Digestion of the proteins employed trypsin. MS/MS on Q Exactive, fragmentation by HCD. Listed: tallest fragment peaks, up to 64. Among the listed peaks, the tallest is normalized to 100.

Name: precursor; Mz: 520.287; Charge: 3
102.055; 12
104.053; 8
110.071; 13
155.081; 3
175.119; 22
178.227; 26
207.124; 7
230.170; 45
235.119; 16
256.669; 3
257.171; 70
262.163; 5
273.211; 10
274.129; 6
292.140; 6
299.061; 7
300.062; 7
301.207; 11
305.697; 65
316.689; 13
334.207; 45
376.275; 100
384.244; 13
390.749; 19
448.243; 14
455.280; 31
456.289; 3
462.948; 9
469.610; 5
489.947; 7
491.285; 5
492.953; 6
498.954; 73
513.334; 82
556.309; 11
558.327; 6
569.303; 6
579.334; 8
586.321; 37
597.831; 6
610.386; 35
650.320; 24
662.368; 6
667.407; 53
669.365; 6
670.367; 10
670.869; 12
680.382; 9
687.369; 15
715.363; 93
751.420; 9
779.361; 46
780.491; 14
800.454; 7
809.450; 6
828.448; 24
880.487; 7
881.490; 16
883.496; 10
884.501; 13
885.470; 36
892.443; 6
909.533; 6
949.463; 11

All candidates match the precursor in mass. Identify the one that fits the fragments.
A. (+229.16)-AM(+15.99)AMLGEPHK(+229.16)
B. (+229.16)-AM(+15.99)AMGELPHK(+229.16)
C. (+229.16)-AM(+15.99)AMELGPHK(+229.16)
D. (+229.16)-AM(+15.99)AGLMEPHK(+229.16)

Answer: C ((+229.16)-AM(+15.99)AMELGPHK(+229.16)). Compare the matched b and y ions: 12 for A, 12 for B, 17 for C and 9 for D.

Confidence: 99%
Peak identities: {"Imm-E": 102.055, "Imm-M": 104.053, "Imm-H": 110.071, "int. GP": 155.081, "int. PH-CO": 207.124, "intact tag": 230.170, "int. PH": 235.119, "y2^2": 257.171, "a1": 273.211, "int. GPH": 292.140, "b1": 301.207, "y3^2": 305.697, "y4^2": 334.207, "y1": 376.275, "b2-CH4SO": 384.244, "y5^2": 390.749, "b2": 448.243, "b3-CH4SO": 455.280, "a3": 491.285, "p-CH4SO^3": 498.954, "y2": 513.334, "y8^2": 556.309, "b4-CH4SO": 586.321, "y3": 610.386, "b4": 650.320, "y4": 667.407, "b5-CH4SO": 715.363, "b5": 779.361, "y5": 780.491, "b6-CH4SO": 828.448, "b7-CH4SO": 885.470, "b6": 892.443, "y6": 909.533, "b7": 949.463}